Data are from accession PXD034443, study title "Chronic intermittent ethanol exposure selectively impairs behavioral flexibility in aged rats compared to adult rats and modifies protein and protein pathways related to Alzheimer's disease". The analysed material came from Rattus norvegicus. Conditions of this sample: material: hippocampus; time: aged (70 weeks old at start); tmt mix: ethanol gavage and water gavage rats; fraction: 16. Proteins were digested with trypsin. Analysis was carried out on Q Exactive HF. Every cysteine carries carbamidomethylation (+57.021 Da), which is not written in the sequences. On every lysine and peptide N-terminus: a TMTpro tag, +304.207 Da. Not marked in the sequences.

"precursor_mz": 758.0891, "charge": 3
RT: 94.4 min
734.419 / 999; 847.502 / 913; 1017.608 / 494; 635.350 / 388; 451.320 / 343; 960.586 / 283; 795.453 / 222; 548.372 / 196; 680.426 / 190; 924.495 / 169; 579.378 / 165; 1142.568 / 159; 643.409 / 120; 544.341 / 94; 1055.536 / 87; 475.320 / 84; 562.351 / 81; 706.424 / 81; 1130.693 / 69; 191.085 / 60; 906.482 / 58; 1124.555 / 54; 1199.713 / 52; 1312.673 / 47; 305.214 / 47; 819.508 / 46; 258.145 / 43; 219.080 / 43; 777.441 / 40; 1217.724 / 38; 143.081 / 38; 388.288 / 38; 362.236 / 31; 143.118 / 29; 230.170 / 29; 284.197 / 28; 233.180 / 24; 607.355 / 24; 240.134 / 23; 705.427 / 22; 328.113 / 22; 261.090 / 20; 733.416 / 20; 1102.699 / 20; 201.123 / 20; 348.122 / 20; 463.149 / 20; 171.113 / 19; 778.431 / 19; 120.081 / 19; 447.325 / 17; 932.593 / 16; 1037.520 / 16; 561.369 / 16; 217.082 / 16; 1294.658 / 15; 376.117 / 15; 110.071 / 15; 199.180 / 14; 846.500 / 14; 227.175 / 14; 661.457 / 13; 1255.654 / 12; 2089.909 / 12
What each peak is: 143.12 (int(LG-CO)), 171.11 (int(LG)), 191.09 (int(SM-CO)), 199.18 (int(LL-CO)), 201.12 (int(IS)), 217.08 (int(DT)), 219.08 (int(SM)), 227.18 (int(LL)), 240.13 (int(GIS-H2O)), 258.15 (int(GIS)), 261.09 (int(ME)), 284.20 (int(LLG)), 305.21 (tag ion), 348.12 (int(SME)), 362.24 (b1+), 376.12 (int(MED)), 447.33 (a2+), 451.32 (y1+), 463.15 (int(SMED)), 475.32 (b2+), 561.37 (y2-H2O+), 562.35 (y2-NH3+), 579.38 (y2+), 607.36 (a3+), 635.35 (b3+), 680.43 (y3+), 706.42 (a4+), 734.42 (b4+), 777.44 (y4-H2O+), 778.43 (y4-NH3+), 795.45 (y4+), 819.51 (a5+), 847.50 (b5+), 906.48 (y5-H2O+), 924.50 (y5+), 932.59 (a6+), 960.59 (b6+), 1017.61 (b7+), 1037.52 (y6-H2O+), 1055.54 (y6+), 1102.70 (a8+), 1124.56 (y7-H2O+), 1130.69 (b8+), 1142.57 (y7+), 1199.71 (b9-H2O+), 1217.72 (b9+), 1255.65 (y8+), 1294.66 (y9-H2O+), 1312.67 (y9+)
Sequence: GICVLLGISMEDTQK
Confidence: almost certain, 99%
Also possible: none close
Mods: only the fixed ones
Calculated monoisotopic mass: 2271.2464 Da
Precursor mass error: -0.4 ppm
Bonds covered: 14 of 14